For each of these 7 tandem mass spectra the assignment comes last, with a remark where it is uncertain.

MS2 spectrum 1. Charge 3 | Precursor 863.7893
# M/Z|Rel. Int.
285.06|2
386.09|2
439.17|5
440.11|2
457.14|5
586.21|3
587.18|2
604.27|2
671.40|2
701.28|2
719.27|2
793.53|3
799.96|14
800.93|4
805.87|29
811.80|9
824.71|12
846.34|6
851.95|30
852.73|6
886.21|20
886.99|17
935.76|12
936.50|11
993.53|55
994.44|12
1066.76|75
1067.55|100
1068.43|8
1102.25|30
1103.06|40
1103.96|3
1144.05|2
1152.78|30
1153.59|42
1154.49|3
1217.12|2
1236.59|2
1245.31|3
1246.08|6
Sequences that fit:
  VGQTAFDVADEDILGYLEELQK(+4)K(+4) - 0.90
Elemental formula: C115H173[2H]8N27O40
Taxon: Homo sapiens
Stretches of unproven order: A9-D10, E11-K23
What each peak is: 1067.55 [y18 2+], 993.53 [y17 2+], 1153.59 [y20 2+], 1103.06 [y19 2+], 805.87 [y21-H2O 3+], 886.21 [y15 2+], 935.76 [y16 2+], 811.80 [y21 3+], 1246.08 [y22 2+], 457.14 [b5], 439.17 [b5-H2O], 793.53 [y13 2+], 586.21 [b6-H2O], 604.27 [b6], 1144.05 [y20-H2O 2+], 701.28 [b7-H2O], 285.06 [b3], 719.27 [b7], 386.09 [b4]

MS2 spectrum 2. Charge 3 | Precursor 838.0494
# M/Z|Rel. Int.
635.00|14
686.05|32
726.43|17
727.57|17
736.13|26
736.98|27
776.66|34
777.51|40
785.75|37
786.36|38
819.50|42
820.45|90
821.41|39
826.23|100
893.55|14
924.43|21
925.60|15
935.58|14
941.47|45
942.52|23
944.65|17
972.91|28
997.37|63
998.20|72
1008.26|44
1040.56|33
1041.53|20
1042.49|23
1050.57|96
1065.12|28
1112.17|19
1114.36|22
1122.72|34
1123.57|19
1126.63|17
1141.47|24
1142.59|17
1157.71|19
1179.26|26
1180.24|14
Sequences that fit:
  IMQSSSEVGYDAMAGDFVNMVEK(+4) - 0.30
What each peak is: 826.23 [y15 2+], 736.13 [b14 2+], 1042.49 [y9], 635.00 [b12 2+]

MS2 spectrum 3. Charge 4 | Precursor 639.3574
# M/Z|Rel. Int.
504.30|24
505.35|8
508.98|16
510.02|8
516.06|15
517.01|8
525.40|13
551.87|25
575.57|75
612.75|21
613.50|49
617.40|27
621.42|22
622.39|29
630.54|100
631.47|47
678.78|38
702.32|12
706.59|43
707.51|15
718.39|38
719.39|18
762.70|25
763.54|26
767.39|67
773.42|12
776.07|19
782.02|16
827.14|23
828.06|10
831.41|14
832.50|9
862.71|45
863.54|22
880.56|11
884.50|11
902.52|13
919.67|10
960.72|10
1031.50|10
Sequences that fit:
  TK(+8)PVTGNLR(+10)PEEALQALTIYEGK(+8) - 0.90
Elemental formula: C94[13C]18H186N22[15N]8O36
Taxon: Homo sapiens
Stretches of unproven order: T1-K2, P3-L14, Y20-E21, G22-K23
What each peak is: 575.57 [b16 3+], 613.50 [b17 3+], 862.71 [b16 2+], 706.59 [b13 2+ or b7], 718.39 [y6], 617.40 [y5], 504.30 [y4], 827.14 [b15 2+], 719.39 [y6 13C], 782.02 [b21 3+], 516.06 [y9 2+], 831.41 [y7], 902.52 [y8], 773.42 [y21 3+], 884.50 [y8-H2O], 960.72 [b18-H2O 2+], 832.50 [y7 13C], 505.35 [y4 13C]

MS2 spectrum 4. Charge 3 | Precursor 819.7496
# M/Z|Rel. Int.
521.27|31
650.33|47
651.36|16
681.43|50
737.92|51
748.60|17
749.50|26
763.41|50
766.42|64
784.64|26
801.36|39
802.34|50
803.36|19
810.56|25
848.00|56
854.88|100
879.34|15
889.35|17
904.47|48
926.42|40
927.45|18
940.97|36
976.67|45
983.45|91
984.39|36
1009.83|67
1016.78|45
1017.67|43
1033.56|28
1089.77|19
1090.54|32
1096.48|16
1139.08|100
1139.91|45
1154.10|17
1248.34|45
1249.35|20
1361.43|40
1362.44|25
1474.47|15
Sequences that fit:
  VGQTAFDVADEDILGYLEELQK(+4) - 0.90
Elemental formula: C109H165[2H]4N25O39
Taxon: Homo sapiens
Stretches of unproven order: V1-A9, D10-D12
What each peak is: 983.45 [y8], 766.42 [b15 2+], 848.00 [b16 2+], 737.92 [b14 2+], 681.43 [b13 2+], 763.41 [y6], 904.47 [b17 2+], 650.33 [y5], 1248.34 [b12], 1361.43 [b13], 926.42 [y7], 984.39 [y8 13C], 521.27 [y4], 1033.56 [b19 2+], 784.64 [y13 2+], 1362.44 [b13 13C], 1249.35 [b12 13C], 1089.77 [b20 2+], 1154.10 [b21 2+], 889.35 [b9], 1096.48 [y9], 651.36 [y5 13C]

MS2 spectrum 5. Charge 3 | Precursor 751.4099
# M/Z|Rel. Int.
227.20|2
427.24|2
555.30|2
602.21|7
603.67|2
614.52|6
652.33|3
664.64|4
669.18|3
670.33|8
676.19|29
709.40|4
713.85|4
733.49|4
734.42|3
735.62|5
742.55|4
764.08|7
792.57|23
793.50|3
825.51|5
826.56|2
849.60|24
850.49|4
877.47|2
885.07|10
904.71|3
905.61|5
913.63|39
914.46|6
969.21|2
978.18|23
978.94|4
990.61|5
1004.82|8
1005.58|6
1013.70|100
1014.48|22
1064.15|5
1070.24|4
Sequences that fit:
  IIAEGANGPTTPEADK(+4)IFLER(+6) - 0.99
Elemental formula: C93[13C]6H156[2H]4N26O33
Stretches of unproven order: P9-T11, P12-R21
What each peak is: 1013.70 [y19 2+], 913.63 [y17 2+], 676.19 [y19 3+], 849.60 [y15 2+], 978.18 [y18 2+], 792.57 [y14 2+], 885.07 [y16 2+], 764.08 [y13 2+], 614.52 [y10 2+], 709.40 [b8-NH3], 1070.24 [y20 2+], 669.18 [b7], 427.24 [b4], 227.20 [b2], 555.30 [b6]

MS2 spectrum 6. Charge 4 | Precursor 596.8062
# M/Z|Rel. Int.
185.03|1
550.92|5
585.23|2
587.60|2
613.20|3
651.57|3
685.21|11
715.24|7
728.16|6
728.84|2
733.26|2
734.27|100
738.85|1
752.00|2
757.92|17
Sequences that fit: no peptide assigned

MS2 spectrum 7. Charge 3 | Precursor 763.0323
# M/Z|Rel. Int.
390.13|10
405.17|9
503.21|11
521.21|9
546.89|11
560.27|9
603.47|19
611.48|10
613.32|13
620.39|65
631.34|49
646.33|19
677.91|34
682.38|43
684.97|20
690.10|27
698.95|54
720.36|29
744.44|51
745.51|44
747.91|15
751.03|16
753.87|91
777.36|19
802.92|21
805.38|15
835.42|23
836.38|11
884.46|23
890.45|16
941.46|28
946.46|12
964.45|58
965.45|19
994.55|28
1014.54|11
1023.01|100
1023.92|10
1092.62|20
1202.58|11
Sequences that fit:
  LEYNYNSHNVYIMADK(cam)QK - 0.25
  LEYNYNSHNVYIMAD(cam)KQK - 0.05
These differ only in where the modification sits.
What each peak is, assuming the first: 1023.01 [y16 2+], 682.38 [y16 3+], 941.46 [y15 2+], 884.46 [y14 2+ or b7], 802.92 [y13 2+], 646.33 [y5], 777.36 [y6], 890.45 [y7], 503.21 [b4-NH3]

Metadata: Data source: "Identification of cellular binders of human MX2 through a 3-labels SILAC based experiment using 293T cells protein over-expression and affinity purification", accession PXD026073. The sample was obtained from Homo sapiens. The protein sample was treated with trypsin for digestion. Instrument: LTQ Orbitrap Velos. The fragment scans are low resolution (about ±0.5 m/z).